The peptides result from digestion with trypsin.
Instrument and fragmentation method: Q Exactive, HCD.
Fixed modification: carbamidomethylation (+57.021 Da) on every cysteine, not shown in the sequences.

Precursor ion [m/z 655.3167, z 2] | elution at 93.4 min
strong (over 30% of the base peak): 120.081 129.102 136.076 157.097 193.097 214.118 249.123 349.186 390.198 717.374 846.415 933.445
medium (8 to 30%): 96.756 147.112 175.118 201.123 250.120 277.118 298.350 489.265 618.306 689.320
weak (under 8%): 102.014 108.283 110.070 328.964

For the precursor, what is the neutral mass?
1308.619 Da [(m/z − 1.00728) × 2].

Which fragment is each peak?
  136.076 imm(Y)
  933.445 y8
  214.118 b3
  129.102 a2
  717.374 y6
  157.097 b2
  846.415 y7
  390.198 y3
  489.265 y4
  618.306 y5
  147.112 y1

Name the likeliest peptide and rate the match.
VGGYSEVEVNEK, 99%

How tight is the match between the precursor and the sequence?
The expected m/z is 655.3172, making the error -0.7 ppm.